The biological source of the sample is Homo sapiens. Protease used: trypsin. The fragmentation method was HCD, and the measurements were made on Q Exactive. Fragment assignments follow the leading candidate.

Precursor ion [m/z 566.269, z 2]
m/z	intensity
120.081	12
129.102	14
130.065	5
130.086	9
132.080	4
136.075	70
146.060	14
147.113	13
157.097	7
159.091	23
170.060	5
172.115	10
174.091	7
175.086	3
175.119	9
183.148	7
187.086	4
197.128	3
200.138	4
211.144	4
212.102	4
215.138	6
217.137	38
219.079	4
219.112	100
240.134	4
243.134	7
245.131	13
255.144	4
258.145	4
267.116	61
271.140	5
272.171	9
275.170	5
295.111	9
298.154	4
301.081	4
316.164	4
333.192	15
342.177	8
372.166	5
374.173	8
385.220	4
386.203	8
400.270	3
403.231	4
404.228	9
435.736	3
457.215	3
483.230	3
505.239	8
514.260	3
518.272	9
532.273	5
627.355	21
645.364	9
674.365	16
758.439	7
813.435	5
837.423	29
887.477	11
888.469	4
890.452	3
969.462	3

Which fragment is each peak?
ion	m/z
y1	147.11
y2	333.19
y3	404.23
y4	518.27
y6	674.37
y7	837.42
b2	295.11
y1-H2O	129.10
y1-NH3	130.09
y2-NH3	316.16
a2	267.12
internal-GVN	271.14
internal-GVNA	342.18
internal-NAW	372.17
imm Y	136.08
imm W	159.09

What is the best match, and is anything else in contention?
YMYGVNAWK
Reliability: high, 99%
Another precursor seems to contribute: MLEILEQQK/2 at m/z 566.31, with b2 245.13, y2 275.17, b3 374.17, y3 403.23, y4 532.27, y6 758.44, y7 887.48